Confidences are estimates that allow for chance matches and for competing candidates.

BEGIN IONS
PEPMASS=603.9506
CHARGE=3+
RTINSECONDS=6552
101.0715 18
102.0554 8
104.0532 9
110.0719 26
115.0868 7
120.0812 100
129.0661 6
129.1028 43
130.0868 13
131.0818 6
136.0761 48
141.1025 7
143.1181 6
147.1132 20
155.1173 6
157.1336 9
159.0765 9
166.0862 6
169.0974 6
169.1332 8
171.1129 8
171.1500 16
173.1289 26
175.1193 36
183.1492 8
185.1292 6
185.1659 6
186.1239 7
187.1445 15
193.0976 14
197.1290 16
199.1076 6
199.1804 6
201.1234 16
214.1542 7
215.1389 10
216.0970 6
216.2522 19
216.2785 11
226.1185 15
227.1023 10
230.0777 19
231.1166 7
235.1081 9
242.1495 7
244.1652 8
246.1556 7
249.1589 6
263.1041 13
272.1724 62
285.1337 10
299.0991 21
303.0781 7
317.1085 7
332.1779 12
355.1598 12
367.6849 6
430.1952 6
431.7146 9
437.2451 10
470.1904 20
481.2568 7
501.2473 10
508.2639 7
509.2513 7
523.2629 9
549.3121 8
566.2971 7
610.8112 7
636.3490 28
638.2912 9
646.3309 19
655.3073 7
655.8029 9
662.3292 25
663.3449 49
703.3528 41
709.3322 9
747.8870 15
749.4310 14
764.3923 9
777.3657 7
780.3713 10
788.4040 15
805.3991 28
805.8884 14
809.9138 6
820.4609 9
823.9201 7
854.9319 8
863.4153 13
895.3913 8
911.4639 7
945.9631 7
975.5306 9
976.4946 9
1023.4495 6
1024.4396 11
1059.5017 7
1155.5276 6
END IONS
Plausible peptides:
- NDSIPQEDFTPEVYR - very strong, 99%
Modifications: none | Molecular formula: C79H116N20O29 | Monoisotopic mass: 1808.8217 Da | Precursor mass error: +4.6 ppm | Explained intensity: 31% | Bond coverage: 10 of 14 | Protein: 1-phosphatidylinositol 4,5-bisphosphate phosphodiesterase beta-1 (PLCB1, Q9NQ66) | Organism: Homo sapiens | Observed mass: 1808.830 Da | Residues the ladder does not order: N1-D2, P5-Q6, E7-D8, V13-Y14
Peaks accounted for: y1+ (175.1193), y3+ (437.2451), y4+ (566.2971), y5+ (663.3449), y5++ (332.1779), y6+ (764.3923), y7+ (911.4639), y9+ (1155.5276), b2+ (230.0777), b3+ (317.1085), b4+ (430.1952), b6+ (655.3073), y5-NH3+ (646.3309), b3-H2O+ (299.0991), PQE internal (355.1598), PQED internal (470.1904), imm(Q) (101.0715), imm(E) (102.0554), imm(F) (120.0812), imm(Y) (136.0761)

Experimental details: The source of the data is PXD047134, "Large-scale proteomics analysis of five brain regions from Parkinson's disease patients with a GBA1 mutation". The sample under study is from Homo sapiens. Experimental condition: material: brain tissue; clinical group: idiopathic Parkinson's disease. Proteolysis: trypsin. Precursors were fragmented using HCD; instrument: Q Exactive HF.